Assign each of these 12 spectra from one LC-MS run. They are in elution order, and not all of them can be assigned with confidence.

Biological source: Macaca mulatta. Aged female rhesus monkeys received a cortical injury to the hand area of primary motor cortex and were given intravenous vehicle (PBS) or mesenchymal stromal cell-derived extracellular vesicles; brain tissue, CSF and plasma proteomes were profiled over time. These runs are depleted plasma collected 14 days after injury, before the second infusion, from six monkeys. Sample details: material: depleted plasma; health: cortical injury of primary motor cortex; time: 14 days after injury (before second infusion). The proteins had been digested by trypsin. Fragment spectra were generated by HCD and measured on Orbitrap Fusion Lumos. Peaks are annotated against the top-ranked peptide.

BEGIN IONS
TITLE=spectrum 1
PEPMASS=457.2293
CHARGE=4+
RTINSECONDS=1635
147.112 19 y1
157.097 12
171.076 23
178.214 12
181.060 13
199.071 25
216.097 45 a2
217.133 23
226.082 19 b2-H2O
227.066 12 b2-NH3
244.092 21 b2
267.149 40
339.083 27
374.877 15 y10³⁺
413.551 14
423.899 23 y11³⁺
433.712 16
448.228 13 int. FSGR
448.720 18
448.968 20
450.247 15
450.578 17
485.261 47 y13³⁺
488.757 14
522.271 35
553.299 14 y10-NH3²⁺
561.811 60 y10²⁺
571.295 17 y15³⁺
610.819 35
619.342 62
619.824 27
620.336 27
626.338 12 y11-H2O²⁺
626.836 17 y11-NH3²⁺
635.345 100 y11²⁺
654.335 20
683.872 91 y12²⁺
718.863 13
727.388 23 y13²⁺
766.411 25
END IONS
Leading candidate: NEESPFSGRGHRPLDK
Reliability: probable, 90%
Modified residues: none | Error: +0.8 ppm | Bond coverage: 7 of 15 | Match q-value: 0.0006 | From protein: Fibrinogen beta chain (FGB, F6UZ87) | Location: 36-51 | Order not shown by the fragments: S7-D15

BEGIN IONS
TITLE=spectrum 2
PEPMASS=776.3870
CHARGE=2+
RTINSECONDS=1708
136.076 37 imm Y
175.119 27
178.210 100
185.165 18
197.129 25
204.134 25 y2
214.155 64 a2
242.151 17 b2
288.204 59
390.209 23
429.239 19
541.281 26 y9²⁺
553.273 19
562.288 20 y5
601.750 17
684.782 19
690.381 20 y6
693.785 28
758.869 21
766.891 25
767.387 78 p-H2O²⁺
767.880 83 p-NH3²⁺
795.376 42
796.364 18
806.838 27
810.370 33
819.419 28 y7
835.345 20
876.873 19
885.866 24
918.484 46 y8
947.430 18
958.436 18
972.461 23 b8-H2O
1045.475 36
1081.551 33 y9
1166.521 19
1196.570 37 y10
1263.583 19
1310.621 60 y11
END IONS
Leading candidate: QINN(deam)YVEKETQGK
Reliability: probable, 90%
Other contenders: QIN(deam)NYVEKETQGK (outside chance, 10%)
Modified residues: deamidation on N4 | Error: +1.2 ppm | Bond coverage: 8 of 12 | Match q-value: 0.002 | Order not shown by the fragments: Q1-I2, E9-Q11, G12-K13

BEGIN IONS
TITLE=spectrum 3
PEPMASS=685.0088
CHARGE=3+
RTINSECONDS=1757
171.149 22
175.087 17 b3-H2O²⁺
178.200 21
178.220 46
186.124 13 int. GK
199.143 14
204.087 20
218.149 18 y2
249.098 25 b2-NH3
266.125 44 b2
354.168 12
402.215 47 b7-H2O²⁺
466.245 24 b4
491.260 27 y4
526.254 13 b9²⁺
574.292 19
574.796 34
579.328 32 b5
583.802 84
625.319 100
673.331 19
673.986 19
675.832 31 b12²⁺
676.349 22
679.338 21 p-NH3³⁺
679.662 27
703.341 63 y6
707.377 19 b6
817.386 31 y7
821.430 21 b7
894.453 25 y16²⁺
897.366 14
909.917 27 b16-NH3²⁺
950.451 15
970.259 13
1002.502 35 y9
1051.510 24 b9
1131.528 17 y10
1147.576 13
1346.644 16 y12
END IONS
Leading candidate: HQTVLQNTEGKNPDAW(ox)AK
Reliability: favoured, 70%

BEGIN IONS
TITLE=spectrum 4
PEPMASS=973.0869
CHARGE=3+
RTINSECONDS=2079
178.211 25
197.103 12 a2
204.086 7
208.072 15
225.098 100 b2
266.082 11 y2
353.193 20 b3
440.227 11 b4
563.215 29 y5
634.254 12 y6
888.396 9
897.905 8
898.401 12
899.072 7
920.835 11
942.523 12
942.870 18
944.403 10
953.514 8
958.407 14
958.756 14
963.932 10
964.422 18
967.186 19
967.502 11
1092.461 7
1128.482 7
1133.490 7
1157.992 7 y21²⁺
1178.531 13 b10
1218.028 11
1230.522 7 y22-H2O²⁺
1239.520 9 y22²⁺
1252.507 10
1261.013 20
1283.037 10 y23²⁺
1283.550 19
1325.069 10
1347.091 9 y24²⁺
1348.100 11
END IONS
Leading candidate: SHKSYSC(cam)QVTHEGSTVEKTVAPAEC(cam)S + a potassium ion in place of a proton (+37.956 Da) (site open)
Reliability: uncertain, 40%

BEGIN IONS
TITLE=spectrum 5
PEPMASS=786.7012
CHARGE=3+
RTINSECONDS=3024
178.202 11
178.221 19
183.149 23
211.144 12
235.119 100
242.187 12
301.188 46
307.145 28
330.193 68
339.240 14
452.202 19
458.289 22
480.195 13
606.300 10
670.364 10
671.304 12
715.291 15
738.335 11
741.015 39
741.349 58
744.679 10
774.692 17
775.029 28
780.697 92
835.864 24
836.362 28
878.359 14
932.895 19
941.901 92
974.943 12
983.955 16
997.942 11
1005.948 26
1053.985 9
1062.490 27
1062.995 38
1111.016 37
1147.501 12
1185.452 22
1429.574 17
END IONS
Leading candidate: unidentified

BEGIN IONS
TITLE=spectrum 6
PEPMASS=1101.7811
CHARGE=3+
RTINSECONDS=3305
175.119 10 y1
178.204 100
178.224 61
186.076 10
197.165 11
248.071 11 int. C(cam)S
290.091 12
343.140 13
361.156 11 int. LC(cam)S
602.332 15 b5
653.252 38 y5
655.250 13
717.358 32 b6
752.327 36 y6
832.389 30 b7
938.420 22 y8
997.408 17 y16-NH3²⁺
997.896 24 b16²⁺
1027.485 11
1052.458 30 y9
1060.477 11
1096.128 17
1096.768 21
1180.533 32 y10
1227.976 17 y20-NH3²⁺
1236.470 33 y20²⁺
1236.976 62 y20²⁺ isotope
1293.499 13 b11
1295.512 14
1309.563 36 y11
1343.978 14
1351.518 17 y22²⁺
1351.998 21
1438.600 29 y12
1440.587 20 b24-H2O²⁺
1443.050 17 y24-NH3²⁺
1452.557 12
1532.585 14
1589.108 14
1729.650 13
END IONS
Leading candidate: KLC(cam)SLDN(deam)GEC(cam)DQFC(cam)HEEQNSVVC(cam)SC(cam)AR
Reliability: probable, 90%
Modified residues: carbamidomethylation on C3, deamidation on N7, carbamidomethylation on C10, carbamidomethylation on C14, carbamidomethylation on C23 and carbamidomethylation on C25 | Error: +1.8 ppm | Bond coverage: 12 of 26 | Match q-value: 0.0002 | Order not shown by the fragments: K1-L5, G8-D11, Q12-H15, S20-V21, C23-A26

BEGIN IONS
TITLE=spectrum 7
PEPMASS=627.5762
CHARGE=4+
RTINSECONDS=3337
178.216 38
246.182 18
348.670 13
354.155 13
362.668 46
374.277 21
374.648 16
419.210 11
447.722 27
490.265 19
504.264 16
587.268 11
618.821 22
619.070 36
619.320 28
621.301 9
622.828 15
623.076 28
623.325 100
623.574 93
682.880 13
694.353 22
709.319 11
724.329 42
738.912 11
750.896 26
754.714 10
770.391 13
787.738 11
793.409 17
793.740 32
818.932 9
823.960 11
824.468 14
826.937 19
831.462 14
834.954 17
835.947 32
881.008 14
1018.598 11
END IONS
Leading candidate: no reliable match

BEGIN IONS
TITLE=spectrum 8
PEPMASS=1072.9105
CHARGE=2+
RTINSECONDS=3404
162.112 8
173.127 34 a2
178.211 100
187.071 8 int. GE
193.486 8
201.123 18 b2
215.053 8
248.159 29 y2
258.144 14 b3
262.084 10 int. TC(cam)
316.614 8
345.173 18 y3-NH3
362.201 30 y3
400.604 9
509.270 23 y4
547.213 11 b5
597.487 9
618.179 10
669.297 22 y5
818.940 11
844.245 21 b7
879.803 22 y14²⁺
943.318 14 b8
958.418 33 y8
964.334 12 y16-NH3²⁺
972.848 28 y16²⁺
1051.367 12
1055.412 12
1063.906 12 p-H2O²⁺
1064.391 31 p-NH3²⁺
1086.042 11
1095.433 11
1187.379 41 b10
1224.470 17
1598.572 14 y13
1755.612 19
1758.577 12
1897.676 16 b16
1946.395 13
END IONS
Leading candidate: SLGEC(cam)C(cam)DVEDSTTC(cam)FNTK with a sodium ion in place of a proton (+21.982 Da) (unlocalised)
Reliability: probable, 90%
From protein: Vitamin D-binding protein (GC, F6WR51) | Location: 387-404

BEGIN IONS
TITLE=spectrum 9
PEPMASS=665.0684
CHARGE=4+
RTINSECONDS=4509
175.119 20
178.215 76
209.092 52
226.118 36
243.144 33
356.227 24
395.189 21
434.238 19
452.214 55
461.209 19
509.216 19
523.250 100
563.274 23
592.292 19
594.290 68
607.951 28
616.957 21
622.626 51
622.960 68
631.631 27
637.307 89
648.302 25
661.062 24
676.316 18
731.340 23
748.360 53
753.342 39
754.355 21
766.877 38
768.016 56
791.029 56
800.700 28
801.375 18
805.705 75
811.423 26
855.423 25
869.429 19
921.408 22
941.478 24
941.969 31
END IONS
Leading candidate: unknown

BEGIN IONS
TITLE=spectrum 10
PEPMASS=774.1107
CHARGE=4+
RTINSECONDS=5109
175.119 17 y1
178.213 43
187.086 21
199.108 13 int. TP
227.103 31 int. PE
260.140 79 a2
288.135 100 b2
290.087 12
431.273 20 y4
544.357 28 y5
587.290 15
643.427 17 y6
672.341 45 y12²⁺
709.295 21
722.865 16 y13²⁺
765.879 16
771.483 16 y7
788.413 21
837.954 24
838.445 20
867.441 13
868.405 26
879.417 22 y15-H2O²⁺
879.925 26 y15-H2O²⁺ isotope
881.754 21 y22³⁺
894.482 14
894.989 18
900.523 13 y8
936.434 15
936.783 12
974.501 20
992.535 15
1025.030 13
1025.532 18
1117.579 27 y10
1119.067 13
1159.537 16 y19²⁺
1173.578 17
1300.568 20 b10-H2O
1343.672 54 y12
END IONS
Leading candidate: TWYPEVPRC(cam)EW(ox)ETPEGC(cam)EQVLAGKR
Reliability: uncertain, 60%
Other contenders: TWYPEVP(ox)RC(cam)EWETPEGC(cam)EQVLAGKR (outside chance, 10%)

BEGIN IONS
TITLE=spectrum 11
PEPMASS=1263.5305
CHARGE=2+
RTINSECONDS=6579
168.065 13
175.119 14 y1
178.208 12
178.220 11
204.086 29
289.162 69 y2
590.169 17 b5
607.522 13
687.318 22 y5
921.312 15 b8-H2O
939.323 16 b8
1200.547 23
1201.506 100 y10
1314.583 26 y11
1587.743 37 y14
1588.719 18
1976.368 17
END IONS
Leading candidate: DPC(cam)GC(cam)YSVSSVLPGC(cam)AEPWN(deam)NR
Reliability: probable, 85%
Modified residues: carbamidomethylation on C3, carbamidomethylation on C5, carbamidomethylation on C15 and deamidation on N20 | Error: +2.2 ppm | Bond coverage: 7 of 21 | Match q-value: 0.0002 | Order not shown by the fragments: D1-C5, Y6-V8, S9-V11, P13-E17, P18-N20

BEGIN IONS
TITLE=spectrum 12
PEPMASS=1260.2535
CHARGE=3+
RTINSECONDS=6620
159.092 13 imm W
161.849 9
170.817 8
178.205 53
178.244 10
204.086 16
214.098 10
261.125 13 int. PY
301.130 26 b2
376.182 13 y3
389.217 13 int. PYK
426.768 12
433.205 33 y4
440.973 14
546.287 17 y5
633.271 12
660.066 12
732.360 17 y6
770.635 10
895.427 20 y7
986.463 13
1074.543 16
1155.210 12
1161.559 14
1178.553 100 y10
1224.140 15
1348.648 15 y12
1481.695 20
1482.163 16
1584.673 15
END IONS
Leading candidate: WNPYKQGFGNIATNTDGKNYC(cam)GLPGEYWLGNDK selected as M+1
Reliability: probable, 90%
Modified residues: carbamidomethylation on C21 | Bond coverage: 8 of 32 | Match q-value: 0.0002 | Order not shown by the fragments: W1-N2, P3-C21, G22-L23, P24-E26, N31-K33